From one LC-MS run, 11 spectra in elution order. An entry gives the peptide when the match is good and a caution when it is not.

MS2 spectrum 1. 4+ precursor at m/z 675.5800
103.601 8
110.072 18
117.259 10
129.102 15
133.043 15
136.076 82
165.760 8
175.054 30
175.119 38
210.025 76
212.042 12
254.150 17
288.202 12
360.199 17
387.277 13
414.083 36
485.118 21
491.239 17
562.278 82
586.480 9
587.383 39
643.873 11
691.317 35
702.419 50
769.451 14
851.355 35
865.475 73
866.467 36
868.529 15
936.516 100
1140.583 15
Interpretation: GTLIIRDVKESDQGAYTC[Carbamidomethyl]EAMNAR selected as M+1 85%; else none of these 15%
Elemental formula: C111H184N34O40S2
Share of listed intensity explained: 38%
Bond coverage: 8 of 23
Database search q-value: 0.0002
Peak annotations: 175.119 is y1; 360.199 is y3; 491.239 is y4; 562.278 is y5; 691.317 is y6; 851.355 is y7; 769.451 is b7; 868.529 is b8; 254.150 is b3-H2O; 133.043 is C(cam) immonium; 136.076 is Y immonium

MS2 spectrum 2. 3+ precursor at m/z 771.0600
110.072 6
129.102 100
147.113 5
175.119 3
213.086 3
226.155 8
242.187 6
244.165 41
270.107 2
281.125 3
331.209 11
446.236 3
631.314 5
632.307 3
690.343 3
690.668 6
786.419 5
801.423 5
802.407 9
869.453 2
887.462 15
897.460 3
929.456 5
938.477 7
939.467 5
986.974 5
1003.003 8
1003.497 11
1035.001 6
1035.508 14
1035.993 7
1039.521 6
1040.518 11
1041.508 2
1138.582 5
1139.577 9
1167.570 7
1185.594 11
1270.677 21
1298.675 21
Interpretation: IKPDGSSLM[Oxidation]NIVTHGIGEN[Deamidated]GVR 95%
Elemental formula: C97H163N29O34S
Share of listed intensity explained: 28%
Bond coverage: 11 of 21
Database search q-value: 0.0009
Peak annotations: 175.119 is y1; 331.209 is y3; 446.236 is y4; 632.307 is y6; 802.407 is y8; 939.467 is y9; 1040.518 is y10; 1139.577 is y11; 929.456 is y18^2; 986.974 is y19^2; 1035.508 is y20^2; 690.668 is y20^3; 242.187 is b2; 897.460 is y18-CH4SO^2; 1003.497 is y20-CH4SO^2; 1041.508 is b10-H2O; 270.107 is int. PDG; 110.072 is H immonium

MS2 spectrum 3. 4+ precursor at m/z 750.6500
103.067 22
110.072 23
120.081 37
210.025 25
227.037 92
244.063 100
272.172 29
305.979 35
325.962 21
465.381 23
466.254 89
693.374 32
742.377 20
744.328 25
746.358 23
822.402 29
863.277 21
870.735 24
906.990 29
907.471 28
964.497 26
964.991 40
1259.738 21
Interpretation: VNRIDM[Oxidation]VNLDGSYRVTLITENLGHPR selected as M+1 45%; else VN[Deamidated]RIDM[Oxidation]VNLDGSYRVTLITENLGHPR 10%; else none of these 45%
Either deamidation, or the instrument picked a heavier isotope.
Peak annotations, taking the likeliest candidate: 272.172 is y2; 466.254 is y4; 693.374 is y6; 906.990 is y16^2; 964.497 is y17^2; 110.072 is H immonium; 964.991 is y17^2 13C

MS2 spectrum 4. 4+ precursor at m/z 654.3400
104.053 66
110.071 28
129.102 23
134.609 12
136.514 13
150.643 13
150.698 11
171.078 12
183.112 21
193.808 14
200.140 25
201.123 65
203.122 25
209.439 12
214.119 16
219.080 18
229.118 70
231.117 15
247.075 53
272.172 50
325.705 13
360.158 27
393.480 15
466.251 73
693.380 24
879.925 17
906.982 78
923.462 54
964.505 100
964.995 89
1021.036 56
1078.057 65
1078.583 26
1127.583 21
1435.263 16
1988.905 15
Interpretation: IDMVNLDGSYRVTLITENLGHPR selected as M+1 85%; else none of these 15%
Elemental formula: C113H185N33O36S
Share of listed intensity explained: 72%
Bond coverage: 10 of 22
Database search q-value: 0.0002
Peak annotations: 272.172 is y2; 466.251 is y4; 693.380 is y6; 923.462 is y8; 906.982 is y16^2; 964.505 is y17^2; 1021.036 is y18^2; 1078.057 is y19^2; 1127.583 is y20^2; 229.118 is b2; 360.158 is b3; 201.123 is a2; 203.122 is int. MV-CO; 214.119 is int. VN; 219.080 is int. DM-CO; 231.117 is int. MV; 247.075 is int. DM; 104.053 is M immonium; 110.071 is H immonium

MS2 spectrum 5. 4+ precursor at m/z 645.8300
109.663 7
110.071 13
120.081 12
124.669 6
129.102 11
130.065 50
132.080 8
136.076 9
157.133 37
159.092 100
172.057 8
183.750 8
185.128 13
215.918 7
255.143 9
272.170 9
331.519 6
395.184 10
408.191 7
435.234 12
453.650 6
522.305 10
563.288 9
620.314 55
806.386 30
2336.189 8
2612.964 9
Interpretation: AITVHPEKGYLFWTEWGQYPR selected as M+2 90%
Elemental formula: C124H172N30O31
Share of listed intensity explained: 70%
Bond coverage: 7 of 20
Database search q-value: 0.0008
Peak annotations: 272.170 is y2; 435.234 is y3; 563.288 is y4; 620.314 is y5; 806.386 is y6; 185.128 is b2; 522.305 is b5; 255.143 is y2-NH3; 395.184 is y6-NH3^2; 157.133 is a2; 110.071 is H immonium; 120.081 is F immonium; 136.076 is Y immonium; 159.092 is W immonium

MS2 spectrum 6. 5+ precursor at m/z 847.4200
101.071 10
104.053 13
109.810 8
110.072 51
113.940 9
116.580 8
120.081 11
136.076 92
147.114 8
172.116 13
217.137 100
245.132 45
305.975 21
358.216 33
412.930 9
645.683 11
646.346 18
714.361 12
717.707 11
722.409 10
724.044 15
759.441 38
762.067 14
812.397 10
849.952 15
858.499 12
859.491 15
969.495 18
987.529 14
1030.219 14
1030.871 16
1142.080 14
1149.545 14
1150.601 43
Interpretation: MILVHQLSHPWGIAVHDSFLYYTDEQYEVIERVDK selected as M+2 45%; else MILVHQLSHPWGIAVHDSFLYYTDEQ[Deamidated]YEVIERVDK selected as M+1 30%; else MILVHQ[Deamidated]LSHPWGIAVHDSFLYYTDEQYEVIERVDK selected as M+1 10%
Either deamidation, or the instrument picked a heavier isotope.
Peak annotations, taking the likeliest candidate: 147.114 is y1; 646.346 is y5; 759.441 is y6; 858.499 is y7; 987.529 is y8; 1150.601 is y9; 812.397 is y13^2; 245.132 is b2; 358.216 is b3; 722.409 is b6; 645.683 is b17^3; 217.137 is a2; 101.071 is Q immonium; 104.053 is M immonium; 110.072 is H immonium; 120.081 is F immonium; 136.076 is Y immonium

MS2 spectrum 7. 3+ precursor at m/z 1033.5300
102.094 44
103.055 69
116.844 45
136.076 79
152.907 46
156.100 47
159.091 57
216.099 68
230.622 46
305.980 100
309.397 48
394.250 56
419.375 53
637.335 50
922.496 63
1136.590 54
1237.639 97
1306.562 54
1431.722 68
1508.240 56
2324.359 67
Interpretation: NTIALDFHLSQSALYWTDVVEDKIYR selected as M+1 60%; else none of these 40%
Peak annotations: 922.496 is y7; 1136.590 is y9; 1237.639 is y10; 216.099 is b2; 136.076 is Y immonium; 159.091 is W immonium

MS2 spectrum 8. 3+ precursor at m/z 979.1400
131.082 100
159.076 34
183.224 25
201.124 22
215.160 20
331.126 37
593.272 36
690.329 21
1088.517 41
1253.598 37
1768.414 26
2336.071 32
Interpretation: SAGDVDTLAFDGRTFVEYLNAVTESEK selected as M+1 50%; else SAGDVDTLAFDGRTFVEYLN[Deamidated]AVTESEK 10%; else none of these 40%
Either deamidation, or the instrument picked a heavier isotope.
Peak annotations, taking the likeliest candidate: 593.272 is y5; 1088.517 is y19^2; 159.076 is b2; 331.126 is b4; 131.082 is a2; 201.124 is int. VT

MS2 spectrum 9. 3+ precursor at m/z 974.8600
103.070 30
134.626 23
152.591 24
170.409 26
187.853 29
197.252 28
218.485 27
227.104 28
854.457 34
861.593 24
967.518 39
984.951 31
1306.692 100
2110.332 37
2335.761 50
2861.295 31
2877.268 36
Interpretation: ESSSSLVLKEILQEAPELITEQLAHR selected as M+2 55%; else none of these 45%
Peak annotations: 854.457 is y7; 967.518 is y8; 1306.692 is y11

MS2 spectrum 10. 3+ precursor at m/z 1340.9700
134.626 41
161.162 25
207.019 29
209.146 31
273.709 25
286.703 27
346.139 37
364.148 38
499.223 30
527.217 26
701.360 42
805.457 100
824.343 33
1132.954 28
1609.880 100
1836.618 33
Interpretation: FSEYLQDEEYIQAVDYDWDPKDIGLSVVYYTVR selected as M+2 55%; else none of these 45%
Peak annotations: 701.360 is y5; 1609.880 is y14; 805.457 is y14^2; 364.148 is b3; 527.217 is b4; 346.139 is b3-H2O

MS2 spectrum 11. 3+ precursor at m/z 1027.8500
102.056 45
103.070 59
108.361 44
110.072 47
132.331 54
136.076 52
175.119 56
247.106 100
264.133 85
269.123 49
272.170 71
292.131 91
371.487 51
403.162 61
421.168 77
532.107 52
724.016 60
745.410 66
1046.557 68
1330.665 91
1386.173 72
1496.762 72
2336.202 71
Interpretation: QYEPFYSSFVALSTHYITTVC[Carbamidomethyl]SLIPR selected as M+2 60%; else none of these 40%
Peak annotations: 175.119 is y1; 272.170 is y2; 745.410 is y6; 1046.557 is y9; 292.131 is b2; 421.168 is b3; 1386.173 is y24-NH3^2; 403.162 is b3-H2O; 264.133 is a2; 102.056 is E immonium; 110.072 is H immonium; 136.076 is Y immonium

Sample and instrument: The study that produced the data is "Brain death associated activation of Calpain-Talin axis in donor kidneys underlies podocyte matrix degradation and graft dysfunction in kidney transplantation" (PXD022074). Sample origin: Homo sapiens. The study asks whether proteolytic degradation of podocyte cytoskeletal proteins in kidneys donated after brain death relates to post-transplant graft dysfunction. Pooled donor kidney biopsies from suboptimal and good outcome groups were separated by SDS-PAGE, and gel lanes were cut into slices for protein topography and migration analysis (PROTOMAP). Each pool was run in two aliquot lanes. The proteins had been digested by trypsin. Run on Q Exactive HF.